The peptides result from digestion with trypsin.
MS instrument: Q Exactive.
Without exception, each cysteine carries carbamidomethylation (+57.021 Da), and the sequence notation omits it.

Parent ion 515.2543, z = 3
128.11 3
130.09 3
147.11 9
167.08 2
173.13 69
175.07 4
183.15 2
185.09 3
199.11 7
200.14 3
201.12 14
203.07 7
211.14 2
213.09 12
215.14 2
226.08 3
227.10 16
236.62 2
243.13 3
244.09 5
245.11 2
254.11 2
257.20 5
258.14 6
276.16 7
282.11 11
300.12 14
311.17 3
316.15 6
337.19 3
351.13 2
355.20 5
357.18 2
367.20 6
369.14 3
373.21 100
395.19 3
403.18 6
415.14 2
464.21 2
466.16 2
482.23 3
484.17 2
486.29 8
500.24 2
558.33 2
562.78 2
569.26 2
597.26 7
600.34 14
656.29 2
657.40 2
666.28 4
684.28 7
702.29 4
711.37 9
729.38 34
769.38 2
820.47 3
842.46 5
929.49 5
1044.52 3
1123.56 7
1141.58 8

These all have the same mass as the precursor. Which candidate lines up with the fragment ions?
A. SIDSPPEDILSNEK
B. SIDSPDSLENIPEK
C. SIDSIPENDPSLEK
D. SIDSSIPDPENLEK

It is B, SIDSPDSLENIPEK.

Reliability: very strong, 99%
Identified fragments: y1-NH3 = 130.09, y1 = 147.11, int(SP-H2O) = 167.08, a2 = 173.13, int(DS-CO) = 175.07, int(IP-CO) = 183.15, int(SP) = 185.09, int(PE-CO) = 199.11, b2 = 201.12, int(DS) = 203.07, int(IP) = 211.14, int(PD) = 213.09, int(LE-CO) = 215.14, int(EN-H2O) = 226.08, int(PE) = 227.10, int(LE) = 243.13, int(EN) = 244.09, y2-H2O = 258.14, y2 = 276.16, int(DSP-H2O) = 282.11, int(DSP) = 300.12, b3 = 316.15, y3-H2O = 355.20, int(LEN) = 357.18, y3 = 373.21, b4 = 403.18, int(DSPD) = 415.14, b5-H2O = 482.23, y4 = 486.29, b5 = 500.24, b6-H2O = 597.26, y5 = 600.34, int(PDSLEN) = 656.29, b7-H2O = 684.28, b7 = 702.29, y6-H2O = 711.37, y6 = 729.38, y7 = 842.46, y8 = 929.49, y9 = 1044.52, y10-H2O = 1123.56, y10 = 1141.58